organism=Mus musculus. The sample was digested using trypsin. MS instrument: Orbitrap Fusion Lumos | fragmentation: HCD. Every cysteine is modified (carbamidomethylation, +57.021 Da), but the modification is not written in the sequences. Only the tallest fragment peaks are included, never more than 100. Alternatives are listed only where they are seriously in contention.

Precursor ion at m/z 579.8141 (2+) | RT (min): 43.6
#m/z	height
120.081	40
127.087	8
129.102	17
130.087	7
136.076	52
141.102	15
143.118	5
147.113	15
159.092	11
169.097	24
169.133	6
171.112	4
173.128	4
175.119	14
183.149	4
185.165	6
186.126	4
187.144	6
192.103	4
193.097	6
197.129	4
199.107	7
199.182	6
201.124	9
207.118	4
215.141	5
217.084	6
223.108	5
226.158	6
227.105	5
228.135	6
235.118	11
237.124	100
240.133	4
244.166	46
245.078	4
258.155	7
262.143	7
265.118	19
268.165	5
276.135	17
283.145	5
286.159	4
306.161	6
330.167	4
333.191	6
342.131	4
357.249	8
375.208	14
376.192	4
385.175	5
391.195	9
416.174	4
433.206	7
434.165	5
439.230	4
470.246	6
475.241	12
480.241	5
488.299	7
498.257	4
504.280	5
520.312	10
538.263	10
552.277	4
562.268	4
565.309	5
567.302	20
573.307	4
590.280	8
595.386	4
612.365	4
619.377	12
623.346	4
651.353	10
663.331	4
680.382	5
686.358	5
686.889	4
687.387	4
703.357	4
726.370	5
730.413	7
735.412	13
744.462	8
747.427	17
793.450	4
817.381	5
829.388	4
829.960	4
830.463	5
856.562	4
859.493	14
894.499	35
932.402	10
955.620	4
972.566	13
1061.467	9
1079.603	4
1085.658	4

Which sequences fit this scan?
TYFQVYLPK 99%

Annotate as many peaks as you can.
120.081 = immonium F | 129.102 = y1-H2O | 130.087 = y1-NH3 | 136.076 = immonium Y | 147.113 = y1 | 237.124 = a2 | 244.166 = y2 | 265.118 = b2 | 357.249 = y3 | 391.195 = internal QVY | 504.280 = internal QVYL | 520.312 = y4 | 538.263 = internal YFQV | 619.377 = y5 | 730.413 = y6-NH3 | 894.499 = y7

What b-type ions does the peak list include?
b2.

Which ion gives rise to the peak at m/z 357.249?
m/z 357.249 is identified as y3, representing the last 3 residues (LPK), charge 1+.

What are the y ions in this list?
y1, y2, y3, y4, y5 and y7.